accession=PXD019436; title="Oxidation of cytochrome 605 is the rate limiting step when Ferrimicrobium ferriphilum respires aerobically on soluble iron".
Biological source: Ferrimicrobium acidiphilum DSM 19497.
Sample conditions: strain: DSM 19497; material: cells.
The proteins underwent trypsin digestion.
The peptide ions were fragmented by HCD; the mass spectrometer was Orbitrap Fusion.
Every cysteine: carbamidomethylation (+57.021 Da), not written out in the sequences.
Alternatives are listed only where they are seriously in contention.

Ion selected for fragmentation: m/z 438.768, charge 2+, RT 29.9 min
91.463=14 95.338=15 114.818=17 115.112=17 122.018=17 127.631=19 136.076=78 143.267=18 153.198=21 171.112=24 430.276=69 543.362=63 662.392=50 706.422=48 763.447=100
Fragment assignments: 136.076: immonium Y | 171.112: b2 | 430.276: y4 | 543.362: y5 | 706.422: y6 | 763.447: y7
Interpretation: LGYLAAIR
Posterior probability: 99%
PTMs: none; Molecular formula: C41H69N11O10; Explained intensity: 67%; Backbone bonds with an ion: 4 of 7; From protein: Undecaprenyl-phosphate mannosyltransferase (FEAC_03130, A0A0D8FXR4); Protein positions: 105-112; Taxon: Ferrimicrobium acidiphilum; Observed mass: 875.521 Da